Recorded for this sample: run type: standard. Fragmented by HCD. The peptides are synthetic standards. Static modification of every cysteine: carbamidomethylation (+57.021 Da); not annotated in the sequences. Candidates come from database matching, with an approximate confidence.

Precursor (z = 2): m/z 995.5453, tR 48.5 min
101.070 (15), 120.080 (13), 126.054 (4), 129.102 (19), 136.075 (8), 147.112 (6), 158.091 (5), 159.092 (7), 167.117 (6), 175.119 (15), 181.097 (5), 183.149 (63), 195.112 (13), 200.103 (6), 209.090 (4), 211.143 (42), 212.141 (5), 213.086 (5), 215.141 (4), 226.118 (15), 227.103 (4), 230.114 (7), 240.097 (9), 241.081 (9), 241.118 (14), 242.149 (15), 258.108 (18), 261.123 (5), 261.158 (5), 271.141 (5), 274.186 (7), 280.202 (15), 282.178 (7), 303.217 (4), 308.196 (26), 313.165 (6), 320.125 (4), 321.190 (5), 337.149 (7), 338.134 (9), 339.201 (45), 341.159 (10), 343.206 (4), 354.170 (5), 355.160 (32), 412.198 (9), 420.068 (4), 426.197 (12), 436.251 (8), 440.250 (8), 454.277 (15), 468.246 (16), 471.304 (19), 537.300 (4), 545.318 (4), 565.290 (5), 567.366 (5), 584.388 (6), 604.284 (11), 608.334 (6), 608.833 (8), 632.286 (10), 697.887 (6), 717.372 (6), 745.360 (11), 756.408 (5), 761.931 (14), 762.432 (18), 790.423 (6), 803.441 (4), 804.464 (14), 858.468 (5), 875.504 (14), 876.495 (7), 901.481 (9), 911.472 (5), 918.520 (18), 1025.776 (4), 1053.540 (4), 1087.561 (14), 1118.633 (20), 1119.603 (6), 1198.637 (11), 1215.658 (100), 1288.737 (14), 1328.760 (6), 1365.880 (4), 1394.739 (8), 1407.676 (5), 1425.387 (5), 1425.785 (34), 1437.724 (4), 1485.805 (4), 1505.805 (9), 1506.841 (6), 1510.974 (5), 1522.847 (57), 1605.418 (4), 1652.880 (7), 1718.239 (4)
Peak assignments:
y1 +K 147.112
y4 +PRA 471.304
y5 +L 584.388
y7 +GY 804.464
y8 +A 875.504
y10 +GW 1118.633
y11 +P 1215.658
y11^2+ 608.334
y12 +I 1328.760
y13 +P 1425.785
y14 +P 1522.847
y14^2+ 761.931
b2 +PL 211.143
b3 +Q 339.201
b4 +E 468.246
b5 +P 565.290
y1-H2O 129.102
y4-NH3 454.277
y5-NH3 567.366
y8-NH3 858.468
y11-NH3 1198.637
y14-NH3 1505.805
b3-H2O 321.190
a2 183.149
a4 440.250
a5 537.300
PP-CO internal 167.117
PP internal 195.112
EP-H2O internal 209.090
EP internal 227.103
QE-CO internal 230.114
QE-H2O internal 240.097
LQ internal 242.149
QE internal 258.108
PPI internal 308.196
QEP-H2O internal 337.149
PGW internal 341.159
QEP internal 355.160
PGWA internal 412.198
Q immonium 101.070
Y immonium 136.075
W immonium 159.092
y11^2+ isotope 608.833
y14^2+ isotope 762.432
Sequence: PLQEPPIPGWAGYLPRAK (confidence 99%)
PTMs: none | Monoisotopic mass: 1989.0836 Da | Intensity explained: 65% | Cleavages seen: 12 of 17 | Neutral mass: 1989.076 Da | Order not shown by the fragments: P1-L2, G9-W10, G12-Y13, P15-A17